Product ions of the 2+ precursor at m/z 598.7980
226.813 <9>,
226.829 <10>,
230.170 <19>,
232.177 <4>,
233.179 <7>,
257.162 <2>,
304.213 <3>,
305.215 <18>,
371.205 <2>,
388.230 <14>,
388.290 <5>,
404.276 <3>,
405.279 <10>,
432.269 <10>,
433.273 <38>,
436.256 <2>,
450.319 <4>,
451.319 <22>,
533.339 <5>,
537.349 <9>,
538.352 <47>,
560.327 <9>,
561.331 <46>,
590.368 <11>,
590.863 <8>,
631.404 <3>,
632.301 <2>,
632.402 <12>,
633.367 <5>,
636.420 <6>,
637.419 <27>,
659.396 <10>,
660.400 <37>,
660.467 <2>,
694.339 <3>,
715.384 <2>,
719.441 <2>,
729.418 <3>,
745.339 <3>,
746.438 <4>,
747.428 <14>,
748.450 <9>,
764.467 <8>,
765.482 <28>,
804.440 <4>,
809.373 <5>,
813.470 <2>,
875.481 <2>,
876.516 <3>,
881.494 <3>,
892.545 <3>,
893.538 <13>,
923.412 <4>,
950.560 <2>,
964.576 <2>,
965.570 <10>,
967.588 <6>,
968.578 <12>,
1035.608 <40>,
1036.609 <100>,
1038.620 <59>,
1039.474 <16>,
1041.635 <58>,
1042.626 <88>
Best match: [TMTpro]-MEEDNVR, highly likely
Molecular formula: C42[13C]7H82N12[15N]2O18S; Precursor error: -1.1 ppm; Bond coverage: 5 of 6; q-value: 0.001; Measured neutral mass: 1195.581 Da; Residues whose order the peaks leave open: V6-R7
Assigned peaks:
- y3, 388.230
- y5, 632.301
- b1, 436.256
- b3, 694.339
- b4, 809.373
- b5, 923.412
- y2-NH3, 257.162
- y3-NH3, 371.205
- tag ion, 305.215

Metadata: The digest was prepared with trypsin. Data were collected on Orbitrap Fusion Lumos.